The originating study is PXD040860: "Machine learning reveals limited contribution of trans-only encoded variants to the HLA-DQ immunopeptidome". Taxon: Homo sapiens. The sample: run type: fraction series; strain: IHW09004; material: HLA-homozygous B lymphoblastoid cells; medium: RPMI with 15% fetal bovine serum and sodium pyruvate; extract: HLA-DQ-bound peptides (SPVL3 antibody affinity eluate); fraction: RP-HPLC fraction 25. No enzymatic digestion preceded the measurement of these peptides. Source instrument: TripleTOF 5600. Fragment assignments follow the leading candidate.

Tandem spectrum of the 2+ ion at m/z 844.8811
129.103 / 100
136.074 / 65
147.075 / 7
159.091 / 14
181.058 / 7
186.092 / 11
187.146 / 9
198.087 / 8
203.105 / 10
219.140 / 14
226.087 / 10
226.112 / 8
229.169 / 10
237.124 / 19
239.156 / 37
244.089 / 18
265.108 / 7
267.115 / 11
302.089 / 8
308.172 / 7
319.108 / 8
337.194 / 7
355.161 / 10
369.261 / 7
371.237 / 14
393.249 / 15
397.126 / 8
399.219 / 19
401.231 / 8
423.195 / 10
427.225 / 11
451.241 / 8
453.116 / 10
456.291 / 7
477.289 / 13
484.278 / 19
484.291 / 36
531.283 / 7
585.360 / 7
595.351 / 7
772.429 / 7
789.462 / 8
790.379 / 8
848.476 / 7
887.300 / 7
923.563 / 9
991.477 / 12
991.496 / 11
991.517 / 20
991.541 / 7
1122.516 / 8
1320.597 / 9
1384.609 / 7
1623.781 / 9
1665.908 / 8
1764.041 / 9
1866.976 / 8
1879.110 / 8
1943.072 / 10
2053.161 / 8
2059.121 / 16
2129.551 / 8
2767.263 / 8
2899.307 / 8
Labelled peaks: 147.075 y1 | 369.261 b3 | 456.291 b4 | 789.462 b6 | 991.496 b8 | 1122.516 b9 | 1384.609 b11 | 585.360 b5-H2O | 772.429 b6-NH3 | 1320.597 b11-CH4SO | 159.091 imm. W
Proposed peptide: LVRSFWSDMM(+15.99)DSAQ
How sure: 80%
Other contenders: LVRSFWSDM(+15.99)MDSAQ (10%)
Protein match: Transmembrane protein 59 (TMEM59, Q9BXS4) | Protein positions: 146-159 | Organism: Homo sapiens | Precursor neutral mass: 1687.748 Da